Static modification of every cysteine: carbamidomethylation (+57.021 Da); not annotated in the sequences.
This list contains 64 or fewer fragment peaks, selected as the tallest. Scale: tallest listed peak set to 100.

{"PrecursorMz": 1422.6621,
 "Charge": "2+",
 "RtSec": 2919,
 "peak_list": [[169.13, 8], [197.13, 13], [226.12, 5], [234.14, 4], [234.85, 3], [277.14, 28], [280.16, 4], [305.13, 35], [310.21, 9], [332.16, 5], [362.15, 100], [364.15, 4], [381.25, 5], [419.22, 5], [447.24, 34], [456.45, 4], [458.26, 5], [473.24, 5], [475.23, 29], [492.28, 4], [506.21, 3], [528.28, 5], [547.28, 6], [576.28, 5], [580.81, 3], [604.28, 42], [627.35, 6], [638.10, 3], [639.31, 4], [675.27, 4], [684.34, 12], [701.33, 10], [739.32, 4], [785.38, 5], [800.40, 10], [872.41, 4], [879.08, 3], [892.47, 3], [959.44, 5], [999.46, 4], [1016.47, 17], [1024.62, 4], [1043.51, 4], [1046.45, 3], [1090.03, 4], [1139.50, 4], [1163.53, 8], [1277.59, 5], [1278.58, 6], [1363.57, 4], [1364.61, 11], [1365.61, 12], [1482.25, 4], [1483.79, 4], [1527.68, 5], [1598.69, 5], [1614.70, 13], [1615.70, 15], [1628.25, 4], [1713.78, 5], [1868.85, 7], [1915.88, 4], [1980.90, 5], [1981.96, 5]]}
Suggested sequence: [+26.0157]-MFGIEPVIAM[+15.9949]VSYSNFGSSTHQNASK (confidence 0.90)
Modified residues: an acetaldehyde adduct on the N-terminus and oxidation on M10
Backbone bonds with an ion: 20 of 25
Observed mass: 2843.310 Da
Order not shown by the fragments: M1-F2, I8-M10, N23-A24, S25-K26
Peak annotations:
b3 362.15
b5 604.28
b2 305.13
a4 447.24
b4 475.23
a2 277.14
y10 1016.47
y15 M+1 1615.70
int. PV 197.13
y15 1614.70
y6 684.34
y13 M+1 1365.61
y13 1364.61
b6 701.33
b7 800.40
int. PVI 310.21
int. PV-28 169.13
y11 1163.53
b17-17 1868.85
int. PVIAM[+15.9949]V 627.35
y12 M+1 1278.58
y5 547.28
a5 576.28
int. IAM[+15.9949] 332.16
y7 785.38
int. PVIAM[+15.9949] 528.28
int. PVIA 381.25
y4 419.22
y12 1277.59
y9 959.44
y16 1713.78
y14 1527.68
y8 872.41
y10-17 999.46
y2 234.14

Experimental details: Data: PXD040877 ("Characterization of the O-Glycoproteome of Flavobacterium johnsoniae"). Source species: Flavobacterium johnsoniae UW101. Sample conditions: strain: UW101; material: soluble fraction; extract: SDS-PAGE gel bands, trypsin digest. Proteins were cut into peptides with trypsin. What were the spectra measured on? Orbitrap Fusion Lumos.